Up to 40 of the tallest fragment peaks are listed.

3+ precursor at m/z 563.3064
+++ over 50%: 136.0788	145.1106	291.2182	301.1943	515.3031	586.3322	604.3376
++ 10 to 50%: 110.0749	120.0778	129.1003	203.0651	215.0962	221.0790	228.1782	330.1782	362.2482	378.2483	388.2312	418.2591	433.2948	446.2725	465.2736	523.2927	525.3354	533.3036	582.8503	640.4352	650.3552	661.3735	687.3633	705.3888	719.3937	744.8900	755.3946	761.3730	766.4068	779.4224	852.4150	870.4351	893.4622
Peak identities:
y2 +DS 221.08
y5 +K[iTRAQ4plex]YV 755.39
y6 +D 870.44
b3 +[iTRAQ4plex]-STL 446.27
b4 +S 533.30
b5 +A 604.34
b6 +T 705.39
y2-H2O 203.07
y6-H2O 852.42
b4-H2O 515.30
b5-H2O 586.33
intact tag 145.11
Top hit: [iTRAQ4plex]-STLSATIDK[iTRAQ4plex]YVDS (99%)
Modifications: an iTRAQ 4-plex tag on the N-terminus and an iTRAQ 4-plex tag on K9
Formula: C68[13C]6H122N16[15N]2O26
Intensity explained: 36%
From protein: Thioredoxin (COLO4_33803, A0A1R3GR96)
Protein positions: 174-186
Protein's organism: Corchorus olitorius
Precursor neutral mass: 1686.897 Da

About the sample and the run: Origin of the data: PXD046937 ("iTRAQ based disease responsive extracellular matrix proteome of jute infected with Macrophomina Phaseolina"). The sample analysed here came from Corchorus olitorius. Conditions of this sample: run type: fraction series; material: seedling extracellular matrix; extract: CaCl2-extracted cell wall proteins; itraq mix: uninfected control (114), Macrophomina phaseolina infected 24 h (115), 48 h (116), 96 h (117); fraction: SCX fraction 3. The peptides come from proteins digested with trypsin. Acquired on TripleTOF 6600.